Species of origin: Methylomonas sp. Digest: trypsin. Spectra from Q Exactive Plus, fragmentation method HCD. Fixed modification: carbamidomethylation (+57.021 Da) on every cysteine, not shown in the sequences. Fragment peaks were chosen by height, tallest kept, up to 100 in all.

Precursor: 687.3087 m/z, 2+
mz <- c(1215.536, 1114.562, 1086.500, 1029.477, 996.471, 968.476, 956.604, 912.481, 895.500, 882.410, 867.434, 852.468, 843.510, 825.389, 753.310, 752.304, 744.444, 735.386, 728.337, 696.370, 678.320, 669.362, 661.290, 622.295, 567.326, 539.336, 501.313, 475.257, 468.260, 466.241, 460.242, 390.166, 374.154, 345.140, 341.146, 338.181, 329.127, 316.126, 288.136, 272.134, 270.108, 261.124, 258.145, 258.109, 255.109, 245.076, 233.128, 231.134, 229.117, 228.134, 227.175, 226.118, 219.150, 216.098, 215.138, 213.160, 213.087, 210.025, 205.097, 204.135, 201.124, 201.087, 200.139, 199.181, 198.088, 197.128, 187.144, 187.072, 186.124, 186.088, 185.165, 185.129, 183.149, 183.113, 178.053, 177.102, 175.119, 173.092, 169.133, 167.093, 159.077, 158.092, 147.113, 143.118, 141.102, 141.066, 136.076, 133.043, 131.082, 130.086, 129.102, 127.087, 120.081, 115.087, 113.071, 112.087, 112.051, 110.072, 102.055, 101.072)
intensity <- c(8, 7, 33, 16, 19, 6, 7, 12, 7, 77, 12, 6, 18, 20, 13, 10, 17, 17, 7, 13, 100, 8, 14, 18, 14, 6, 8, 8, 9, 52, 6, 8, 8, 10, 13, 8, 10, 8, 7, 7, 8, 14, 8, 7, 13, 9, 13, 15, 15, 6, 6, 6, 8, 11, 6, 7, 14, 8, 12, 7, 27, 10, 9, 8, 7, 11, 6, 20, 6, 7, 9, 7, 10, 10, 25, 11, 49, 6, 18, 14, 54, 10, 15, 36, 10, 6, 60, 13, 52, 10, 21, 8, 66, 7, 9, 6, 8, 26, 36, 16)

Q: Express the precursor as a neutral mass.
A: Computed: 1372.603 Da. Method: (m/z − 1.00728) × 2.

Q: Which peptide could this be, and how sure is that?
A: SAEGFGFPDQYR
Assignment confidence: 99%
Other candidates: n/a

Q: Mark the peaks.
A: imm. Q at 101.07; imm. E at 102.06; imm. R-NH3 at 112.09; imm. F at 120.08; a2 at 131.08; imm. Y at 136.08; b2-H2O at 141.07; y1-NH3 at 158.09; b2 at 159.08; int. AE-CO at 173.09; y1 at 175.12; int. GF-CO at 177.10; int. EG at 187.07; int. AE at 201.09; int. GF at 205.10; int. PD at 213.09; int. AEG at 258.11; b3-H2O at 270.11; y2 at 338.18; int. PDQ at 341.15; b4 at 345.14; y3 at 466.24; y5-NH3 at 661.29; y5 at 678.32; y6 at 825.39; y7 at 882.41; y8 at 1029.48; y9 at 1086.50; y10 at 1215.54

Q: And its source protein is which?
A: Ribonuclease P protein component (rnpA, A0A177PBL6, Methylomonas koyamae), residues 2 to 13.

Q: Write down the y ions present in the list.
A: y1, y2, y3, y5, y6, y7, y8, y9 and y10.

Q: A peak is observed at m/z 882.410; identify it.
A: It is y7 at m/z 882.410: the last 7 residues (GFPDQYR), charge 1+.